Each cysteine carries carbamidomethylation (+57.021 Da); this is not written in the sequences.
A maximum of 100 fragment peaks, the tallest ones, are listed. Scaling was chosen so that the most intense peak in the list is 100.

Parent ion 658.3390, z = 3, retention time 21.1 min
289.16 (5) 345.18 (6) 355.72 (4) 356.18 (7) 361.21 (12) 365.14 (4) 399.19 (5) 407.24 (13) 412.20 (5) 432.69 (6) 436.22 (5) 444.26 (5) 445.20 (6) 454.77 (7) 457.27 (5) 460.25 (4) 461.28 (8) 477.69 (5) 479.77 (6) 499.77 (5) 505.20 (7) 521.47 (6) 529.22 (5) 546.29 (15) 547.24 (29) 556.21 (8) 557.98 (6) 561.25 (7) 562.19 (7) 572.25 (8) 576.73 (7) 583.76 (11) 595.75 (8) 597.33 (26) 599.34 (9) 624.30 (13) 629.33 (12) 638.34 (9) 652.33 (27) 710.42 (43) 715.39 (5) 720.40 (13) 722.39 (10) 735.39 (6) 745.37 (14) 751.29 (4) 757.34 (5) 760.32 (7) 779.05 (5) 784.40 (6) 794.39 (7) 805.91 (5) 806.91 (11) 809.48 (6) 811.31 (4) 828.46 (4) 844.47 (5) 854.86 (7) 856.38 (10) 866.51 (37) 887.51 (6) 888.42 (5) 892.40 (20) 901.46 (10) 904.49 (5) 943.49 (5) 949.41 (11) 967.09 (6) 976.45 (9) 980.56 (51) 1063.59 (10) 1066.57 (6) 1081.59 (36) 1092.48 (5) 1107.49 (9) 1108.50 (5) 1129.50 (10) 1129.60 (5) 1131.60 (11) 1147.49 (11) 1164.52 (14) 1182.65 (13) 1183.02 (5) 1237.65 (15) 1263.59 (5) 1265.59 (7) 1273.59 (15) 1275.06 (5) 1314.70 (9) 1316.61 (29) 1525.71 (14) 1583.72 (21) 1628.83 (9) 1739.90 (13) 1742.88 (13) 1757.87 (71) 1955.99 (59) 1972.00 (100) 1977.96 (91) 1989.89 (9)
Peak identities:
ion	m/z
y3 +VDK	361.21
y5 +HV	597.33
y6 +I	710.42
y7 +V	809.48
y8 +G	866.51
y9 +N	980.56
y10 +T	1081.59
y11 +T	1182.65
y15	1628.83
y16 +E	1757.87
y17^2+ +K	943.49
y17^3+	629.33
b3 +SKE	345.18
b5 +SD	547.24
b8 +IMT	892.40
b10 +TN	1107.49
b11 +G	1164.52
b12 +V	1263.59
b15^2+ +IHV	806.91
y10-18	1063.59
y15-18^2+	805.91
b5-18	529.22
b11-17	1147.49
p-18^3+	652.33
GVIH internal	407.24
Matches:
1. SKESDIMTTNGVIHVVDK, very high, 99%
Calculated monoisotopic mass: 1971.9935 Da; Intensity explained: 37%; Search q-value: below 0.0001; Taxon: Homo sapiens; Observed mass: 1971.995 Da; Stretches of unproven order: S4-D5, I6-M7, H14-V15, V16-K18

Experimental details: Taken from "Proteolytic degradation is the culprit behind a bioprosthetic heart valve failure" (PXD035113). The sample is from Homo sapiens. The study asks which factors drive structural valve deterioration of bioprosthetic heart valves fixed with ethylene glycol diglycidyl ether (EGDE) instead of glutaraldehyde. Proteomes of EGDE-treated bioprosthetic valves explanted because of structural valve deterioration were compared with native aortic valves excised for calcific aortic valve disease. Protease used: trypsin. The mass spectrometer was maXis.